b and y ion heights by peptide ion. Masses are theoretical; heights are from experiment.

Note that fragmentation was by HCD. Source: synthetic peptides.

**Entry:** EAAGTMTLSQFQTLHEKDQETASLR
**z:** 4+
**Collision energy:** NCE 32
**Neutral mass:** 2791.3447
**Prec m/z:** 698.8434
M/Z          intensity    assignment
1009.500     1000         y17^2+
901.955      562          y15^2+
1116.566     312          y19^2+
1066.043     292          y18^2+
201.087      271          b2
764.392      260          y13^2+
657.326      250          y11^2+
711.031      198          y18^3+
673.336      188          y17^3+
828.421      188          y14^2+
965.984      177          y16^2+
547.320      156          y5
919.448      146          y8
744.713      135          y19^3+
175.119      115          y1
713.868      115          y12^2+
804.421      115          y7
601.639      104          y15^3+
1047.543     104          y9
1313.644     104          y11
676.362      94           y6
788.393      94           y20^3+
1176.585     94           y10
446.272      73           y4
588.796      73           y10^2+
644.325      62           y16^3+
524.275      52           y9^2+
375.235      42           y3
1182.087     42           y20^2+

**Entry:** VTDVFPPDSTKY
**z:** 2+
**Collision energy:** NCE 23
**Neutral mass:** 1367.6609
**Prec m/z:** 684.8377
M/Z          intensity    assignment
807.388      1000         y7
954.457      450          y8
415.219      270          b4
316.150      260          b3
562.287      260          b5
201.123      170          b2
1168.552     170          y10
710.336      60           y6
1053.525     60           y9
182.081      40           y1
594.301      40           b11^2+
310.176      20           y2
404.198      20           y7^2+
477.732      20           y8^2+
498.256      20           y4
635.304      20           y11^2+
659.340      20           b6
1187.594     20           b11
1269.600     20           y11
1059.499     10           b10

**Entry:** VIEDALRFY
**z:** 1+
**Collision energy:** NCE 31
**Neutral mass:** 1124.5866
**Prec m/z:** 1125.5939
M/Z          intensity    assignment
669.372      1000         y5
797.452      290          b7
784.399      230          y6
528.266      180          b5
457.229      70           b4
641.350      70           b6
944.520      70           b8
213.160      50           b2
598.335      50           y4
485.251      40           y3

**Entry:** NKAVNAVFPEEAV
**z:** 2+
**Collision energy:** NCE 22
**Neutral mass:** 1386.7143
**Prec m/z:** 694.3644
M/Z          intensity    assignment
544.261      1000         y5
844.468      760          b8
697.399      630          b7
691.330      610          y6
635.825      590          b12^2+
600.306      350          b11^2+
189.123      230          y2
413.251      170          b4
1199.605     110          b11
318.166      80           y3
598.331      80           b6
1070.563     80           b10
118.086      60           y1
243.145      50           b2
527.294      50           b5
535.785      50           b10^2+
975.478      40           y9
790.398      30           y7
1270.643     30           b12
314.182      20           b3
422.737      20           b8^2+
447.209      20           y4
471.264      20           b9^2+
861.435      20           y8
941.520      10           b9

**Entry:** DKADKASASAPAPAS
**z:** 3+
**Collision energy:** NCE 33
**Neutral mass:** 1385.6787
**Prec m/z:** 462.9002
M/Z          intensity    assignment
274.140      1000         y3
557.280      970          b12^2+
521.762      840          b11^2+
473.235      760          b10^2+
106.050      670          y1
945.464      600          b10
513.267      250          y6
558.288      230          b5
430.193      190          b4
244.129      180          b2
177.087      150          y2
315.166      120          b3
787.394      100          b8
874.427      100          b9
1113.553     100          b12
437.717      70           b9^2+
629.325      70           b6
394.201      60           b8^2+
716.357      50           b7
641.325      40           b14^2+
479.254      30           y11^2+
605.807      30           b13^2+
345.177      20           y4
442.230      20           y5
1042.516     20           b11
358.682      10           b7^2+

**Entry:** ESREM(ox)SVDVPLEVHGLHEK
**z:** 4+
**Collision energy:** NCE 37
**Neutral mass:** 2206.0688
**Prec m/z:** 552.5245
M/Z          intensity    assignment
579.817      1000         y10^2+
720.379      500          y6
583.320      410          y5
948.490      330          y8
147.113      310          y1
276.155      300          y2
531.291      280          y9^2+
819.447      260          y7
950.388      220          b8
1158.627     190          y10
413.214      160          y3
736.293      130          b6
1061.574     130          y9
207.111      120          y3^2+
410.227      110          y7^2+
474.749      100          y8^2+
360.693      80           y6^2+
386.880      80           y10^3+
649.261      80           b5
526.298      70           y4
686.865      60           y12^2+
217.082      50           b2
373.183      40           b3
502.226      40           b4

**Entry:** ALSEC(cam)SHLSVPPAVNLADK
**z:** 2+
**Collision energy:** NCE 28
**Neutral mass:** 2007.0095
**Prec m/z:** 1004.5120
M/Z          intensity    assignment
924.515      1000         y9
898.409      770          b8
1084.509     440          b10
1110.615     190          y11
985.441      160          b9
785.325      130          b7
1023.583     100          y10
560.304      90           y5
804.414      70           y15^2+
1223.699     70           y12
147.113      30           y1
262.140      30           y2
333.177      30           y3
446.261      30           y4
659.372      30           y6
827.462      30           y8
912.451      30           y17^2+
931.459      30           b18^2+
1448.720     30           b14
185.128      20           b2
1181.562     20           b11

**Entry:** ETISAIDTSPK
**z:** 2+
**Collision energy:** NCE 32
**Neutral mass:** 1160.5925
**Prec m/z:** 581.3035
M/Z          intensity    assignment
818.425      1000         y8
660.356      430          y6
731.393      410          y7
244.166      330          y2
547.272      320          y5
931.509      270          y9
432.245      230          y4
231.098      180          b2
331.198      140          y3
147.113      30           y1
1032.557     20           y10
330.682      10           y6^2+
344.182      10           b3
431.214      10           b4